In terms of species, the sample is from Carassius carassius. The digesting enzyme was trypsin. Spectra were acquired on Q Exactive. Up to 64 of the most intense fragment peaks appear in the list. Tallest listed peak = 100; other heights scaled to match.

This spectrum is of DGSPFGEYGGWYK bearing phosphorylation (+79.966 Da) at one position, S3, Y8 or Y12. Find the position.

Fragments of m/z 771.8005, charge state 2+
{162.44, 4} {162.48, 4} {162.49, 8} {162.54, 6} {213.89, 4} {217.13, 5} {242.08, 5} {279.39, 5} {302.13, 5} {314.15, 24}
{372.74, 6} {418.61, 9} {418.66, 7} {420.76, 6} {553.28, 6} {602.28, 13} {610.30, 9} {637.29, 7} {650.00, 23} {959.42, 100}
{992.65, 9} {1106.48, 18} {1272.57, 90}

A modification at S3 accounts for y10²⁺ at 602.28, y8 at 959.42 and y9 at 1106.48, whereas one at Y8 does not. Take y10²⁺ at 602.28, y8 at 959.42 and y9 at 1106.48: this evidence fits S3 and not Y12. S3 bears the modification, and the peptide is DGS[Phospho]PFGEYGGWYK.

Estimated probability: 0.99
Marked peaks: 242.08: b3-H3PO4, 553.28: y4, 602.28: y10²⁺, 610.30: y5, 959.42: y8, 1106.48: y9, 1272.57: y11-H3PO4